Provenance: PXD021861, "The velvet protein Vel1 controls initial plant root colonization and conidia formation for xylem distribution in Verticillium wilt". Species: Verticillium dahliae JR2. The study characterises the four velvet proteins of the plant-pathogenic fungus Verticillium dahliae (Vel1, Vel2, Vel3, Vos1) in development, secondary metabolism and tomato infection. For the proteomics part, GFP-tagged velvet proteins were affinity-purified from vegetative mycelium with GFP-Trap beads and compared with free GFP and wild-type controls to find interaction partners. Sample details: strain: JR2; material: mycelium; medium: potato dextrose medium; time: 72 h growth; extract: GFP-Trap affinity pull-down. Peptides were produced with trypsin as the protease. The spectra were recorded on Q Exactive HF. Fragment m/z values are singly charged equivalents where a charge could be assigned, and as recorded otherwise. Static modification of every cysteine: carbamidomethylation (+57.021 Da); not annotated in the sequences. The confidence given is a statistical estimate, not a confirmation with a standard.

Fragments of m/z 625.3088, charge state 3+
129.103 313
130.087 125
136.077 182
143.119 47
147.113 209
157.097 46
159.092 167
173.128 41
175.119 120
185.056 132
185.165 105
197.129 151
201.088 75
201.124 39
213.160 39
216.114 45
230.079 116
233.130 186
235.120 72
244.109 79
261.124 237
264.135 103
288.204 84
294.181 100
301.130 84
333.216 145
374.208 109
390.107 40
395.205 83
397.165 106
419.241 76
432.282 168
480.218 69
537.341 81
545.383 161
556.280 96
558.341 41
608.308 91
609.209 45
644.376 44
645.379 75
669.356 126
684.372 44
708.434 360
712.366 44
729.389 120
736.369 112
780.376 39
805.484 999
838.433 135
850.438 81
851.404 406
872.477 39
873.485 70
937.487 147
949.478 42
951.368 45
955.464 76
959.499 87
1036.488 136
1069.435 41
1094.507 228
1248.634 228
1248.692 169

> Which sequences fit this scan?
DNCVHPTSGTPYIVSVK, probability 0.99

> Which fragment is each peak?
129.103	y(1)-H2O
130.087	y(1)-NH3
136.077	Y immonium
147.113	y(1)
230.079	b(2)
333.216	y(3)
374.208	internal PYI
390.107	b(3)
397.165	internal CVH
432.282	y(4)
609.209	b(5)-NH3
684.372	y(13)-H2O 2+
708.434	y(6)
805.484	y(7)
951.368	b(9)-NH3
1069.435	b(10)
1248.692	y(12)

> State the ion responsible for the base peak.
m/z 805.484 is y(7): the last 7 residues (PYIVSVK), charge 1+.

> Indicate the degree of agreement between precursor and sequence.
A theoretical m/z of 625.3086 puts the error at +0.3 ppm.